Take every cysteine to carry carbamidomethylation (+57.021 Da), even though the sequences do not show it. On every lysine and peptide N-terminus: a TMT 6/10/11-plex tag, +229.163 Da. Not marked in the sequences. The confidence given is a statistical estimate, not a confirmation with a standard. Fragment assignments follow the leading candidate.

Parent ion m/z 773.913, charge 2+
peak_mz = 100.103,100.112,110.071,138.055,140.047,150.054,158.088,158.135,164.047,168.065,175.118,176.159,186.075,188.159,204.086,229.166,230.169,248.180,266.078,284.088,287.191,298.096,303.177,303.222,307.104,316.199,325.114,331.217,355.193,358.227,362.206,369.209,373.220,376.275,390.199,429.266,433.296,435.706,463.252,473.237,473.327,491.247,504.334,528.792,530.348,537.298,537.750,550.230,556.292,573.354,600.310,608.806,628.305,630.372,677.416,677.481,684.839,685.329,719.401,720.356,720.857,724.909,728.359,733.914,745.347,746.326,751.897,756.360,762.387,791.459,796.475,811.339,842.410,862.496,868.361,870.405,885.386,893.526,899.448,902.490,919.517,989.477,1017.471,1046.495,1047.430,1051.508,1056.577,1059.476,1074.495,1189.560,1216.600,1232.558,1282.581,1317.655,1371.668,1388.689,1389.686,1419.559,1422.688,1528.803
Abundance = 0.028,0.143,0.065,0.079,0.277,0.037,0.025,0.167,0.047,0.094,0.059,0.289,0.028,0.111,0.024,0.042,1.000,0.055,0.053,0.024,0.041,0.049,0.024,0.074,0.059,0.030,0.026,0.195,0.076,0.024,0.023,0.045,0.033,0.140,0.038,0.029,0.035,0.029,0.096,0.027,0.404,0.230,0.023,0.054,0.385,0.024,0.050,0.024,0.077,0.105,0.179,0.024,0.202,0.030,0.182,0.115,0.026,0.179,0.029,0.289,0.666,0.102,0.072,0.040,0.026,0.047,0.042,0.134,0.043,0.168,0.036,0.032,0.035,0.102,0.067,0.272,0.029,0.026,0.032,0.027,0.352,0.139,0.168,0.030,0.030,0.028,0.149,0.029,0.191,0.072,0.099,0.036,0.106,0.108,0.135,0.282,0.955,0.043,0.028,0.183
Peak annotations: H immonium = 110.071; whole tag = 230.169; a1 = 303.222; b1 = 331.217; y1 = 376.275; b6++ = 435.706; a2 = 463.252; b2-H2O = 473.237; y2 = 473.327; b2 = 491.247; y8++ = 528.792; y3 = 530.348; b8++ = 537.750; a3 = 600.310; y9++ = 608.806; b3 = 628.305; y4 = 677.416; b4 = 685.329; b5 = 756.360; y5 = 791.459; a6 = 842.410; y6 = 862.496; b6 = 870.405; y7-NH3 = 902.490; y7 = 919.517; a7 = 989.477; b7 = 1017.471; a8 = 1046.495; y8 = 1056.577; b8 = 1074.495; y9 = 1216.600
First choice: TCHGANFGPK, probability 99%
Modifications: only the fixed ones; Formula: C62[13C]8H109N17[15N]2O18S; Calculated monoisotopic mass: 1545.8128 Da; Bonds covered: 9 of 9; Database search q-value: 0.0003; Neutral mass: 1545.811 Da; Order not shown by the fragments: none

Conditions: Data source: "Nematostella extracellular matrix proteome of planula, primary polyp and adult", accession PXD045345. The sample comes from Nematostella vectensis. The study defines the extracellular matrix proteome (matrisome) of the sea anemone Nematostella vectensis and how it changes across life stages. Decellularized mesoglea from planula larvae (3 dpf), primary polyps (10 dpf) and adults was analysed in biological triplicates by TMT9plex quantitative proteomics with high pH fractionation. Recorded for this sample: material: decellularized mesoglea (extracellular matrix). Digested with trypsin. MS used: Q Exactive.